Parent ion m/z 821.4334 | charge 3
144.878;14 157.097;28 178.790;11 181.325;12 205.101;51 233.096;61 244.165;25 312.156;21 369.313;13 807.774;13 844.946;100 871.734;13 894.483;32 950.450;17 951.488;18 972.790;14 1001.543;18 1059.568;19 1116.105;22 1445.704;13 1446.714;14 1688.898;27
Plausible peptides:
* TMLDTLVPAVETLKSAYEGGAAPK (90%)
Mods: none | Theoretical neutral mass: 2461.2774 Da | Precursor error: +0.4 ppm | Intensity explained: 59% | Neutral mass: 2461.278 Da | Residues whose order the peaks leave open: T1-M2, L3-D4, T5-L6, P8-K14, S15-A22, P23-K24
Labelled peaks:
- a2, 205.101
- b2, 233.096
- y2, 244.165
- y17++, 844.946
- y18++, 894.483
- y10, 950.450
- y20++, 1001.543
- y17, 1688.898

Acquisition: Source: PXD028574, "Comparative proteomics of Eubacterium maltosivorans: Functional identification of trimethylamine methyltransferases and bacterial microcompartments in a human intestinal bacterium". The sample was prepared from Eubacterium maltosivorans. Proteolytic enzyme: trypsin. Setup: Orbitrap Exploris 480, HCD.